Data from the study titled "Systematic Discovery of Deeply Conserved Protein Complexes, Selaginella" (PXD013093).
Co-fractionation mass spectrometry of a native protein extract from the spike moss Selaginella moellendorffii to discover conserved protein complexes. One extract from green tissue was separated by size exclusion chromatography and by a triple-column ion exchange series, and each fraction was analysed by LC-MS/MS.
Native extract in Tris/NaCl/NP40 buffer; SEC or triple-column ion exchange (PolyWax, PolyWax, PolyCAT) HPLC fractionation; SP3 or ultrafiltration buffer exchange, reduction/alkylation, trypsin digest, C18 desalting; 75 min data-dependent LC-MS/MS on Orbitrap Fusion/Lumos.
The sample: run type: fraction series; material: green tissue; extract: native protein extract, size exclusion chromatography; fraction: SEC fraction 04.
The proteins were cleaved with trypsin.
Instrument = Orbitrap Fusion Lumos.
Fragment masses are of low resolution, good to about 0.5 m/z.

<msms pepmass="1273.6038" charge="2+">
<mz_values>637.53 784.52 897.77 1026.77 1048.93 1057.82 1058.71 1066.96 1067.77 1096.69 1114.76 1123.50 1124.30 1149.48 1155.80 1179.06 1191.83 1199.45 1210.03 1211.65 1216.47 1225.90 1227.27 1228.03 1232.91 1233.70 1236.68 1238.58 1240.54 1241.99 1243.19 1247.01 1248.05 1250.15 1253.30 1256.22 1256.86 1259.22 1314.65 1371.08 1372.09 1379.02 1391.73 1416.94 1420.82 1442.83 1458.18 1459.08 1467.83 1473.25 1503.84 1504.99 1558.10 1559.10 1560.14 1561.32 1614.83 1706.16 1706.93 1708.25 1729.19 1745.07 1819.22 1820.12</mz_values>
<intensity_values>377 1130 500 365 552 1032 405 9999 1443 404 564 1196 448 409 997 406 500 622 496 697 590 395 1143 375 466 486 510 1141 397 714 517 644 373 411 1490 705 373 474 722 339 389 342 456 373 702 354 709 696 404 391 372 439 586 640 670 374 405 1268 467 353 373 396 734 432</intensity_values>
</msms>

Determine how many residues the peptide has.
Peptide length = 22 residues.

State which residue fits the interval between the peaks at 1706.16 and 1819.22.
The spacing comes out at 113.06. That corresponds to leucine or isoleucine (L/I), residue mass 113.08.

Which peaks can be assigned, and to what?
ion	m/z
y5+	637.53
y6+ +F	784.52
y7+ +L	897.77
y8+ +E	1026.77
y9+ +E	1155.80
y11+ +TN	1371.08
y13+ +TS	1559.10
y14+ +M[Oxidation]	1706.16
y15+ +I	1819.22
y18++ +PSE	1066.96
y19++ +I	1123.50
y18-H2O++	1057.82
b16-H2O+	1745.07
y13+ iso1	1560.14
y15+ iso1	1820.12

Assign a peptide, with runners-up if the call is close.
VDSIPSEIM[Oxidation]TSTNEELFDYIAR - 0.99